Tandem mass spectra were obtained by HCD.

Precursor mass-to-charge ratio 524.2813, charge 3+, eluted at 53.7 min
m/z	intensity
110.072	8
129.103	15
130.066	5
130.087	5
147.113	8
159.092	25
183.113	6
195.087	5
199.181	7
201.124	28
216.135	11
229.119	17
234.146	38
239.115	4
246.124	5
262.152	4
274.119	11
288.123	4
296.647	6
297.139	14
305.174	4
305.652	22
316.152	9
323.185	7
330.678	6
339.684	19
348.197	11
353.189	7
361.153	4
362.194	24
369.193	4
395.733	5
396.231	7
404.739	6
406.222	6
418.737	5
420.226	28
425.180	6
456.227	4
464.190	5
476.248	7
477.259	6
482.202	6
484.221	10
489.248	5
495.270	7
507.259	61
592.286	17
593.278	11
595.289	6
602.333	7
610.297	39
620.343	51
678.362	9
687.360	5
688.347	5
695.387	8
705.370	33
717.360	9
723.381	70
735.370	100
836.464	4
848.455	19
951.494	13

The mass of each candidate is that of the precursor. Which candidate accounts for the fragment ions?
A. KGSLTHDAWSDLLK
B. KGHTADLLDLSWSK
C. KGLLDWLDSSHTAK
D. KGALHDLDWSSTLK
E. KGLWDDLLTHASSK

B
In terms of matched b and y ions, the counts are 1 for A, 17 for B, 1 for C, 1 for D and 2 for E.

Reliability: near certain
Assignments: y1 +K (147.113), y2 +S (234.146), y3 +W (420.226), y4 +S (507.259), y5 +L (620.343), y6 +D (735.370), y7 +L (848.455), b3 +KGH (323.185), b5 +TA (495.270), b6 +D (610.297), b6^2 (305.652), b7 +L (723.381), b7^2 (362.194), b8 +L (836.464), b8^2 (418.737), b9 +D (951.494), b9^2 (476.248), y1-18 (129.103), y1-17 (130.087), y2-18 (216.135), y4-18 (489.248), y5-18 (602.333), y6-18 (717.360), b3-18 (305.174), b4-18 (406.222), b5-18 (477.259), b6-18 (592.286), b6-18^2 (296.647), b6-17^2 (297.139), b7-18 (705.370), b7-18^2 (353.189), a7 (695.387), int. LS-18 (183.113), int. GH (195.087), int. LS (201.124), int. DL (229.119), int. HT (239.115), int. SW-28 (246.124), int. SW (274.119), int. DLS (316.152), int. SWS (361.153), int. HTAD (425.180), imm(H) (110.072), imm(W) (159.092)